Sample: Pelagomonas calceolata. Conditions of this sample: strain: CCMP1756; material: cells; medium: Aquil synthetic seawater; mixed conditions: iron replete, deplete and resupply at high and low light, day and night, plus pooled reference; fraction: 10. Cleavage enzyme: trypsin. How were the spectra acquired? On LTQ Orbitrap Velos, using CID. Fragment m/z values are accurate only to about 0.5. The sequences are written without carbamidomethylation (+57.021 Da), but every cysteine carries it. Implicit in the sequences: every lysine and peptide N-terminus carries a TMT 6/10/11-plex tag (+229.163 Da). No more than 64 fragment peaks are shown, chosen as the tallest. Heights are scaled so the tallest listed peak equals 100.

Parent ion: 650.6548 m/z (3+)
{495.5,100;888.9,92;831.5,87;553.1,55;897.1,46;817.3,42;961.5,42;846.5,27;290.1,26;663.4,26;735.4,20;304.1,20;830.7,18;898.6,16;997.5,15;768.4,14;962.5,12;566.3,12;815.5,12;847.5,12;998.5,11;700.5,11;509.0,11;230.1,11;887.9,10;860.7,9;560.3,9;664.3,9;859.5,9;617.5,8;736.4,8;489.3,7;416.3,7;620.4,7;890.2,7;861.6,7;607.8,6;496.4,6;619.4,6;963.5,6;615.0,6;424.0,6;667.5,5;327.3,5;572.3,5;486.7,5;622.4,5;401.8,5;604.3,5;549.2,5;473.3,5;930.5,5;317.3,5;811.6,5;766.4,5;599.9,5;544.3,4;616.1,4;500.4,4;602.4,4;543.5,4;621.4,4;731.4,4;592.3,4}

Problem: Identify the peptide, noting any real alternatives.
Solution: SVGSGGGDDLGRPFEDR
ID confidence: 99%
Other contenders: n/a

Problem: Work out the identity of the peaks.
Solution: 290.1 is y2+ | 317.3 is b1+ | 416.3 is b2+ | 473.3 is b3+ | 495.5 is y8++ | 553.1 is y9++ | 560.3 is b4+ | 566.3 is y4+ | 617.5 is b5+ | 663.4 is y5+ | 664.3 is y5+ isotope | 667.5 is y12++ | 731.4 is b7+ | 766.4 is b14++ | 817.3 is y16++ | 846.5 is b8+ | 847.5 is b8+ isotope | 859.5 is y7-NH3+ | 888.9 is b16++ | 961.5 is b9+ | 962.5 is b9+ isotope